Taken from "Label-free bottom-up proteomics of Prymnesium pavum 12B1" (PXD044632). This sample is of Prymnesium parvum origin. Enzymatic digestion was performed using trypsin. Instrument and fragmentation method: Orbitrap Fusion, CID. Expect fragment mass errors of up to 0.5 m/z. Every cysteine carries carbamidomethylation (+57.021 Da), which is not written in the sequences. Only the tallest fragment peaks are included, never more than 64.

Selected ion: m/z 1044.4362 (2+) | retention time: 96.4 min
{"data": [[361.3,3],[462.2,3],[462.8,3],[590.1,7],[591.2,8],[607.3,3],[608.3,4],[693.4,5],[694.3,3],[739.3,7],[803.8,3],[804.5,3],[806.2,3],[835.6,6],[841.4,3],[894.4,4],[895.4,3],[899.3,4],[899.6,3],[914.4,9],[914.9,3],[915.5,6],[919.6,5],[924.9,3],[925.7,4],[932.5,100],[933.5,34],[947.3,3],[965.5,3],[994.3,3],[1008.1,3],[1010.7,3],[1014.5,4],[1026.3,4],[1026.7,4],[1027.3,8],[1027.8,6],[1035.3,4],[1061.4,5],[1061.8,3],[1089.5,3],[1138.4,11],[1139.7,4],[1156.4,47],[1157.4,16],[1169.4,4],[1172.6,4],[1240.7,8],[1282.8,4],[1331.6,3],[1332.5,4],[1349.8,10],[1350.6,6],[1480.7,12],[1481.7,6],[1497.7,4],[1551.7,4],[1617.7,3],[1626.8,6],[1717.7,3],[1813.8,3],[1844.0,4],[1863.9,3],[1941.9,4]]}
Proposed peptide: EMFEAMCQEPPFETDVK 99%
Chemical formula: C90H134N20O31S3
Error: -5.1 ppm
Explained intensity: 64%
Cleavages seen: 10 of 16
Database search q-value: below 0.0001
Taxon: Prymnesium parvum
Neutral mass: 2086.858 Da
Order taken from the database: E1-E4, P11-F12, D15-K17
Ions assigned: 361.3 (y(3)); 462.2 (y(4)); 608.3 (b(5)); 739.3 (b(6)); 835.6 (y(7)); 899.3 (b(7)); 914.4 (y(15)^2 or y(8)-H2O); 932.5 (y(8)); 933.5 (y(8) isotope); 1027.3 (b(8)); 1138.4 (b(9)-H2O); 1156.4 (b(9)); 1157.4 (b(9) isotope); 1172.6 (y(10)-NH3); 1331.6 (y(11)-H2O); 1349.8 (y(11)); 1480.7 (y(12)); 1481.7 (y(12) isotope); 1497.7 (b(12)); 1551.7 (y(13)); 1626.8 (b(13))